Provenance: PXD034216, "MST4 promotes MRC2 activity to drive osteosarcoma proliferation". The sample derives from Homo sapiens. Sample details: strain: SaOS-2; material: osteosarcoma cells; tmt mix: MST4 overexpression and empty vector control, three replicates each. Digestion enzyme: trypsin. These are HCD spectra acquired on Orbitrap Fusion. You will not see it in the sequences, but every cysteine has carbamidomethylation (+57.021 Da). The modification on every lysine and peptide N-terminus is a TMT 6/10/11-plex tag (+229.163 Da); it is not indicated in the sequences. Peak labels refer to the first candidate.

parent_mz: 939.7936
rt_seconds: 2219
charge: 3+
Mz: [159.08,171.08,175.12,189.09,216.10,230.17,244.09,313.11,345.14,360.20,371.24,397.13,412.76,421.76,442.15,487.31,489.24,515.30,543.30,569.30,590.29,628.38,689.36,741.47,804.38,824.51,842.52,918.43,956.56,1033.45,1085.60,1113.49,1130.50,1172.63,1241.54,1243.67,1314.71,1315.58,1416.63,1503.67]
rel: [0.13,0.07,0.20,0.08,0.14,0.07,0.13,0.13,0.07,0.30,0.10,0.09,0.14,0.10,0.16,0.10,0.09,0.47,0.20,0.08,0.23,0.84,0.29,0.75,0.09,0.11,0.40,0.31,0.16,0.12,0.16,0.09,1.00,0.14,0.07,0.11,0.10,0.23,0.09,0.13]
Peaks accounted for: y1 +R 175.12 | y3 +GQ 360.20 | y4 +E 489.24 | y5 +T 590.29 | y6 +V 689.36 | y7 +D 804.38 | y8 +N 918.43 | y9 +D 1033.45 | y10 +P 1130.50 | y12 +GQ 1315.58 | y13 +T 1416.63 | y14 +S 1503.67 | b3 +EGV 515.30 | b4 +I 628.38 | b5 +L 741.47 | b6 +T 842.52 | b7 +N 956.56 | b8 +E 1085.60 | b9 +S 1172.63 | b10 +A 1243.67 | b11 +A 1314.71 | y10-NH3 1113.49 | y11-NH3 1241.54 | b6-H2O 824.51 | a3 487.31 | internal-SA 159.08 | internal-ST-H2O 171.08 | internal-ST 189.09 | internal-TN 216.10 | internal-NE 244.09 | internal-TNE 345.14 | internal-PDND 442.15 | cleaved tag 230.17
Candidate: EGVILTNESAASTGQPDNDVTEGQR
Certainty: 99%
PTMs: only the fixed ones
Elemental formula: C112[13C]4H190N33[15N]O47
Theoretical neutral mass: 2816.3627 Da
Share of listed intensity explained: 90%
Bonds covered: 20 of 24
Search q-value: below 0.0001
Source protein: RNA cytosine C(5)-methyltransferase NSUN2 (NSUN2, Q08J23)
Protein positions: 713-737
Organism: Homo sapiens
Observed mass: 2816.359 Da
Residues whose order the peaks leave open: E1-V3, G14-Q15, G23-Q24